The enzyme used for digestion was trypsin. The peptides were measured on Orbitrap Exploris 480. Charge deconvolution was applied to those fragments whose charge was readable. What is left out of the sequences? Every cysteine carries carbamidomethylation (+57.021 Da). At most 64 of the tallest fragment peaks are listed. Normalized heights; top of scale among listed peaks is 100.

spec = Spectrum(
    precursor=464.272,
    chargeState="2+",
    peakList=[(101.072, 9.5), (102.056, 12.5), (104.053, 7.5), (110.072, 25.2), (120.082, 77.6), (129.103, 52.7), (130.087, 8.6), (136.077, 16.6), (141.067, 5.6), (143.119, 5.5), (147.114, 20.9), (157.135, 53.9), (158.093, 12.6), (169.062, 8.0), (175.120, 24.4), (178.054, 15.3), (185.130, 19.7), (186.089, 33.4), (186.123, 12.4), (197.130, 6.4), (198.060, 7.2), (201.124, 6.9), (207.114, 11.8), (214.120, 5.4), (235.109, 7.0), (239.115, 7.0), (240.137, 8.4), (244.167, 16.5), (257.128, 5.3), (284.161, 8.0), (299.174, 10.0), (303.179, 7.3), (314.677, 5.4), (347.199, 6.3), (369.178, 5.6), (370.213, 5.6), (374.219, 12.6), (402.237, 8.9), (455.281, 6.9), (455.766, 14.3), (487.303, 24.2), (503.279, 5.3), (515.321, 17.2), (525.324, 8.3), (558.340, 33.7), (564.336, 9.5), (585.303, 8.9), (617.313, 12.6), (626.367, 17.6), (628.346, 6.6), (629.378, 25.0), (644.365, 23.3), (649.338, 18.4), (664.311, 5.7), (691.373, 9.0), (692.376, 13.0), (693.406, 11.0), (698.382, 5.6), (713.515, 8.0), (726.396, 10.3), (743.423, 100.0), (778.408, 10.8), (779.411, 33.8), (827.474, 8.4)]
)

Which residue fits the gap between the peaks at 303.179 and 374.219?
The interval measures 71.040 and matches alanine (A), residue mass 71.037.

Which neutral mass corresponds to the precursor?
By the relation M = (m/z − 1.00728) × 2, M is 926.529 Da.

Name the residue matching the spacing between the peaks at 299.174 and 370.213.
Subtraction gives 71.039, which matches the residue mass of alanine (A) (71.037).

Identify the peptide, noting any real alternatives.
AINAALAQR
Probability correct: 99%

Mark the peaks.
175.120  y1 +R
303.179  y2 +Q
374.219  y3 +A
487.303  y4 +L
558.340  y5 +A
629.378  y6 +A
743.423  y7 +N
185.130  b2 +AI
299.174  b3 +N
370.213  b4 +A
158.093  y1-17
726.396  y7-17
157.135  a2
455.766  precursor-17^2
257.128  int NAA
101.072  immonium Q